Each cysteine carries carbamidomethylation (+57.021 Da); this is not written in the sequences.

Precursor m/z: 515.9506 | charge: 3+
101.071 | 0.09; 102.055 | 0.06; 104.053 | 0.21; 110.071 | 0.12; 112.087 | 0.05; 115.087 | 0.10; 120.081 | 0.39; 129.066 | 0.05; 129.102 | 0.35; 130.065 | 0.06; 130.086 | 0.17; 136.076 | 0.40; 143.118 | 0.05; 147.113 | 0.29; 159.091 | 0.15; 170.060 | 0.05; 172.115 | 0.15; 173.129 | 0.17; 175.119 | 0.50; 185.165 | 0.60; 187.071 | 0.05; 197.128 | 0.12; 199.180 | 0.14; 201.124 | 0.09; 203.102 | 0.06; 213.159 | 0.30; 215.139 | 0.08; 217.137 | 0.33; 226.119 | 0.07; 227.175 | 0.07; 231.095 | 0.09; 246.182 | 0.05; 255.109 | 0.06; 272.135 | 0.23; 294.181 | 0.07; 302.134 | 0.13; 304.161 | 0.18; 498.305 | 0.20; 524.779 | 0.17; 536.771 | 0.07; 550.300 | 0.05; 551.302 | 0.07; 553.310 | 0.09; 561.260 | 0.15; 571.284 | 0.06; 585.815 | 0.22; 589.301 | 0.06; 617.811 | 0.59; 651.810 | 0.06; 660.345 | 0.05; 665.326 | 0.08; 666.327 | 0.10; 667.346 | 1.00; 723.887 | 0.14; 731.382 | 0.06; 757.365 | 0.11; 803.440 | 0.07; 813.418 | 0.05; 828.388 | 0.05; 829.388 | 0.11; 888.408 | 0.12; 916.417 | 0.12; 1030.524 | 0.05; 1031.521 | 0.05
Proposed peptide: VLVGEFAQIREER
Match probability: 0.99
Close rivals: none found
Mods: none | Formula: C68H112N20O21 | Calculated mass: 1544.8311 Da | Matched intensity: 43% | Bond coverage: 7 of 12 | Taxon: Homo sapiens | Measured neutral mass: 1544.830 Da | Order not fixed by the main ion series: G4-E5, F6-I9, R10-E11
Annotation:
- 175.119: y1
- 304.161: y2
- 589.301: y4
- 524.779: y8++
- 617.811: y10++
- 667.346: y11++
- 723.887: y12++
- 213.159: b2
- 813.418: y6-NH3
- 1031.521: y8-NH3
- 185.165: a2
- 187.071: internal GE
- 101.071: imm Q
- 102.055: imm E
- 112.087: imm R-NH3
- 120.081: imm F

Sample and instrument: The origin of the sample is Homo sapiens. Cleaved with trypsin. Fragmentation | HCD.